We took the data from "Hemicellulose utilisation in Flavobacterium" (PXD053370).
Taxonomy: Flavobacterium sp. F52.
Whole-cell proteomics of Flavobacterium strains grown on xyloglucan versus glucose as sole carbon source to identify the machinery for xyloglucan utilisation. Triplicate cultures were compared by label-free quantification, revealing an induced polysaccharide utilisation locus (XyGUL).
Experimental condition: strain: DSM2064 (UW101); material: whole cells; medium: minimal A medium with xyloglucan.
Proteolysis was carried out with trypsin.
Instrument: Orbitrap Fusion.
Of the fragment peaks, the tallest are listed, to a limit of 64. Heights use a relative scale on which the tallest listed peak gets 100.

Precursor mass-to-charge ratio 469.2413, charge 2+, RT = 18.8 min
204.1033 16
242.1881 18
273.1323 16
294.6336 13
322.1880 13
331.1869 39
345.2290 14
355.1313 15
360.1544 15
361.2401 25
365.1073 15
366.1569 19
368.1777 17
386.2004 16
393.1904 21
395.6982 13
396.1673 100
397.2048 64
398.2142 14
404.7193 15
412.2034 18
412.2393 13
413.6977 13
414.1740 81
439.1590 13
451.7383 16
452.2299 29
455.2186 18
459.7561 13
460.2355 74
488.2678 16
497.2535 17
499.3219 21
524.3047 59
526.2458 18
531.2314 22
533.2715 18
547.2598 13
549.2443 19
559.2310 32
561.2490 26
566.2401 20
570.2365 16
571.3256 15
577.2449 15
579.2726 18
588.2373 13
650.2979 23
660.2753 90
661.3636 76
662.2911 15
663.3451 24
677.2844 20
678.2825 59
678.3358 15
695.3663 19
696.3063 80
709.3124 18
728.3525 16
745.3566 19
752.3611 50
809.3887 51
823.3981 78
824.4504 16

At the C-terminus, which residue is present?
Lysine, written K.

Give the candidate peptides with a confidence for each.
  EFHYTIK	98%

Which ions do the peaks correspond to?
331.1869 -> y5^2+, 361.2401 -> y3, 396.1673 -> b3-H2O, 404.7193 -> y6^2+, 414.1740 -> b3, 460.2355 -> precursor-H2O^2+, 524.3047 -> y4, 549.2443 -> a4, 559.2310 -> b4-H2O, 577.2449 -> b4, 660.2753 -> b5-H2O, 661.3636 -> y5, 678.2825 -> b5

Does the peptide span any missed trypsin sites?
No missed sites.